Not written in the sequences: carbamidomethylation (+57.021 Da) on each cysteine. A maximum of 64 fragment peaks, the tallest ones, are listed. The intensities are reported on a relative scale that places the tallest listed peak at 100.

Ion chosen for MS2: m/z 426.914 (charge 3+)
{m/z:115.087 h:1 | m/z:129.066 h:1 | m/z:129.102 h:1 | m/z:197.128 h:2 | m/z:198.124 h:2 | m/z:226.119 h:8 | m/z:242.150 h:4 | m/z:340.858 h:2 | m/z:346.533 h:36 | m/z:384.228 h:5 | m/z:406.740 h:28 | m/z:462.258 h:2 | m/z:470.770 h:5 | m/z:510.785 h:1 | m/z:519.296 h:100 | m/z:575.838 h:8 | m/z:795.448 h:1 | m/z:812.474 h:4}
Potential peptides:
* GALPQPSPSRLR [0.90]
Chemical formula: C55H95N19O16
Calculated mass: 1277.7204 Da
Intensity explained: 97%
Measured neutral mass: 1277.720 Da
Order not fixed by the main ion series: G1-A2, P6-R12
Identified fragments:
| m/z | ion |
|---|---|
| 129.066 | b2 |
| 198.124 | int(PQ-CO) |
| 226.119 | int(PQ) |
| 242.150 | b3 |
| 346.533 | y9(3+) |
| 384.228 | y10(3+) |
| 406.740 | y7(2+) |
| 462.258 | y8-NH3(2+) |
| 470.770 | y8(2+) |
| 510.785 | y9-NH3(2+) |
| 519.296 | y9(2+) |
| 575.838 | y10(2+) |
| 795.448 | y7-NH3 |
| 812.474 | y7 |

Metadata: Sample conditions: run type: standard. The peptide ions were fragmented by HCD. Sample: chemically synthesised peptides.